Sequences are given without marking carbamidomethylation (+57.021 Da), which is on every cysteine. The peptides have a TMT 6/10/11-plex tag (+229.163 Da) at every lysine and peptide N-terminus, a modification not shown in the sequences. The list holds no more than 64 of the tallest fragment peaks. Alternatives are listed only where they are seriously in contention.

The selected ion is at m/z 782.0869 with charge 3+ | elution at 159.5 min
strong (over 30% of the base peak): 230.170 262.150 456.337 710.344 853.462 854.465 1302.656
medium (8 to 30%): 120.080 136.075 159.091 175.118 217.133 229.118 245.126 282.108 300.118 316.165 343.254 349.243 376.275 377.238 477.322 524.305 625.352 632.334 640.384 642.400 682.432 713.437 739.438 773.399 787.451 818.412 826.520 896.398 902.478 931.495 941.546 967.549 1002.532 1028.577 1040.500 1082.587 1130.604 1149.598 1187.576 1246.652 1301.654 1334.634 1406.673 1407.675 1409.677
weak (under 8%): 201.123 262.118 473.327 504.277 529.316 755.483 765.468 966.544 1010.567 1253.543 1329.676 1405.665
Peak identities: {"y1 +K": 376.275, "y2 +T": 477.322, "y3 +Y": 640.384, "y4 +F": 787.451, "y5 +D": 902.478, "b3 +ELG": 529.316, "b4 +L": 642.400, "b5 +A": 713.437, "b6 +L": 826.520, "b7 +D": 941.546, "b8 +S": 1028.577, "b10 +WD": 1329.676, "b8-H2O": 1010.567, "imm. F": 120.080, "imm. Y": 136.075, "imm. W": 159.091, "whole tag": 230.170}
Assignment: ELGLALDSWDLDFYTK (very strong)
Modified residues: only the fixed ones; Molecular formula: C104[13C]8H168N20[15N]2O32; Calculated mass: 2343.2404 Da; Matched intensity: 27%; From protein: phosphoribosylformylglycinamidine synthase (PFAS, A0ABI8AJN8); Location: 190-205; Protein's organism: Felis catus; Observed mass: 2343.239 Da

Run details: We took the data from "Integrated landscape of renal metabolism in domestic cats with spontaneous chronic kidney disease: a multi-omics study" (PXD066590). Origin (species): Felis catus. Sample details: material: kidney cortex. Digestion: trypsin. Source instrument: Orbitrap Fusion Lumos.